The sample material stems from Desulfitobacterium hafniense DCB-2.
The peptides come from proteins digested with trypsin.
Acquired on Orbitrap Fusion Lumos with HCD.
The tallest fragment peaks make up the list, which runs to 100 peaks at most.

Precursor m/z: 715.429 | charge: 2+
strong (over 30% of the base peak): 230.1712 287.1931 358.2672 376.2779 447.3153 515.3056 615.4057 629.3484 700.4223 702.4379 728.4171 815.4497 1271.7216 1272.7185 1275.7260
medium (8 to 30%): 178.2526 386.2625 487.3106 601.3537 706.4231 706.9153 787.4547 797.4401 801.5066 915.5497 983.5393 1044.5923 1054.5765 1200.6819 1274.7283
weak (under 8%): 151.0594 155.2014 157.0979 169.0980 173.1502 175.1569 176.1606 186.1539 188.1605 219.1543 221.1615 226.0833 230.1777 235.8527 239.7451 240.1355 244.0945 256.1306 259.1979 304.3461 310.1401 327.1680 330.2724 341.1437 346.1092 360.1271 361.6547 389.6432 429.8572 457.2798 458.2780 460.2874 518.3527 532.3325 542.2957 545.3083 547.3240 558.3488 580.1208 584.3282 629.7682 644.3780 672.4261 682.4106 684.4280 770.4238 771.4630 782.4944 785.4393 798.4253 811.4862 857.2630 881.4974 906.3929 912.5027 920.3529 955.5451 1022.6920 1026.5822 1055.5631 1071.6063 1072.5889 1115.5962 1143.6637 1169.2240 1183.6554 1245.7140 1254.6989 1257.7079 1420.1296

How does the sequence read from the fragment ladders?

Precursor at m/z 715.429 and 2+, hence neutral mass 1428.843 Da.

y series | from C-terminus | start H2O + H+ (19.018):
y1 376.2779: +357.2601 = K(+229.16)
y2 447.3153: +71.0374 = A
y3 518.3527: +71.0374 = A
y4 615.4057: +97.0530 = P
y5 702.4379: +87.0322 = S
y6 801.5066: +99.0687 = V
y7 915.5497: +114.0431 = N
y8 1044.5923: +129.0426 = E
y9 1143.6637: +99.0714 = V
End of the y ladder to MH+: 286.19 = G with the terminal +229.16

b series, N-terminal residue first, counted from a proton (1.007):
b1 287.1931: +286.1858 = G with the terminal +229.16
b2 386.2625: +99.0694 = V
b3 515.3056: +129.0431 = E
b4 629.3484: +114.0428 = N
b5 728.4171: +99.0687 = V
b6 815.4497: +87.0326 = S
b7 912.5027: +97.0530 = P
b8 983.5393: +71.0366 = A
b9 1054.5765: +71.0372 = A
What is left from the last b ion to MH+ less water: 357.26 = K(+229.16)

We match the spectrum to (+229.16)-GVENVSPAAK(+229.16), calculated mass 1428.834 Da.

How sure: 0.99
Explained peaks: 169.0980 is int PA | 226.0833 is int EN-H2O | 230.1712 is intact tag | 240.1355 is int PAA | 244.0945 is int EN | 256.1306 is int SPA | 259.1979 is a1+ | 287.1931 is b1+ | 327.1680 is int SPAA | 358.2672 is a2+ | 376.2779 is y1+ | 386.2625 is b2+ | 447.3153 is y2+ | 458.2780 is y7++ | 487.3106 is a3+ | 515.3056 is b3+ | 518.3527 is y3+ | 601.3537 is a4+ | 615.4057 is y4+ | 629.3484 is b4+ | 684.4280 is y5-H2O+ | 700.4223 is a5+ | 702.4379 is y5+ | 706.4231 is p-H2O++ | 706.9153 is p-NH3++ | 728.4171 is b5+ | 787.4547 is a6+ | 797.4401 is b6-H2O+ | 798.4253 is b6-NH3+ | 801.5066 is y6+ | 815.4497 is b6+ | 912.5027 is b7+ | 915.5497 is y7+ | 955.5451 is a8+ | 983.5393 is b8+ | 1026.5822 is y8-H2O+ | 1044.5923 is y8+ | 1054.5765 is b9+ | 1143.6637 is y9+